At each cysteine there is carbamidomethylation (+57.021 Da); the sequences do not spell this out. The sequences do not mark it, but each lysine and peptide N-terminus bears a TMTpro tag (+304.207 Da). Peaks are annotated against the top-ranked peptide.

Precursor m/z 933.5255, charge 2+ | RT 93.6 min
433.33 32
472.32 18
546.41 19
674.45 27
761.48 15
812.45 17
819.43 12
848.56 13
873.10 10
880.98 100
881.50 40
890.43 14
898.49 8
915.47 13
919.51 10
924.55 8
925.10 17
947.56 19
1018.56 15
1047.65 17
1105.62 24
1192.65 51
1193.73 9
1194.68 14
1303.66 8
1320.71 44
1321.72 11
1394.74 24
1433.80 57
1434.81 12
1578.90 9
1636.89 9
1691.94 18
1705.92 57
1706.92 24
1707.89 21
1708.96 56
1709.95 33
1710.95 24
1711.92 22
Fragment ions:
ion	m/z
y4+	472.32
y7+	819.43
y8+	890.43
y9+	947.56
y10+	1018.56
y11+	1105.62
y12+	1192.65
y13+	1320.71
y14+	1433.80
b1+	433.33
b2+	546.41
b3+	674.45
b4+	761.48
b5+	848.56
b6+	919.51
b8+	1047.65
b9+	1194.68
b11+	1394.74
b13+	1578.90
b14+	1691.94
y13-NH3+	1303.66
precursor-H2O++	924.55
y12+ 13C	1193.73
y13+ 13C	1321.72
y14+ 13C	1434.81
Proposed peptide: QLQSSAGAFAEALLR (confidence 0.99)
Modified residues: only the fixed ones; Theoretical neutral mass: 1865.0332 Da; Error: +1.8 ppm; Share of listed intensity explained: 53%; Bonds covered: 12 of 14; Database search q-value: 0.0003; From protein: Uncharacterized protein (KY5_1008, A0A291Q3F3); Protein positions: 190-204; Species: Streptomyces formicae; Precursor neutral mass: 1865.036 Da

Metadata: The origin of the sample is Streptomyces formicae. Sample conditions: material: whole-cell biomass; medium: SFM agar; time: 5 days growth. The proteins underwent trypsin digestion. Spectra from Orbitrap Eclipse, fragmentation method CID. Fragment m/z values are accurate only to about 0.5.